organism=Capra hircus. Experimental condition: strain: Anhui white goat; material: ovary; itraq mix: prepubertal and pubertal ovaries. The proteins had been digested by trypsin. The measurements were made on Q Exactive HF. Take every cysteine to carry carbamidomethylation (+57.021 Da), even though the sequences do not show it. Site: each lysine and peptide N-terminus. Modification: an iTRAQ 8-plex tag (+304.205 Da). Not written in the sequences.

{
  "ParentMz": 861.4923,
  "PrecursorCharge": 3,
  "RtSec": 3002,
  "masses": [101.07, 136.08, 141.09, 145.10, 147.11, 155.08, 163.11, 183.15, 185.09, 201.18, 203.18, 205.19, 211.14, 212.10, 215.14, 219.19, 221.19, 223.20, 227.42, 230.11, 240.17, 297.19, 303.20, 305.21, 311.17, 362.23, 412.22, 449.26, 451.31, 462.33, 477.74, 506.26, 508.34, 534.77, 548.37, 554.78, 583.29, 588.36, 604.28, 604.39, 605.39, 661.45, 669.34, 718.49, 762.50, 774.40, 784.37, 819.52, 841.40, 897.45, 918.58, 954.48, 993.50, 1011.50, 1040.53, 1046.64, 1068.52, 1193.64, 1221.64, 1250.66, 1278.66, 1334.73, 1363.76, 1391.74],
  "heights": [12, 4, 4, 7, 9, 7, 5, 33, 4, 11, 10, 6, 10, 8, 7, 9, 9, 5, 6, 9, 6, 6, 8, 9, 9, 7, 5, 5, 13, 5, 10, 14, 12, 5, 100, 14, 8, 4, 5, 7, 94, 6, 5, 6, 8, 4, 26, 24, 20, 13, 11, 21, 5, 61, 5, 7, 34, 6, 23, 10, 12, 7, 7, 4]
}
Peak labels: no assignments
Assignment: unassigned
Observed mass: 2581.455 Da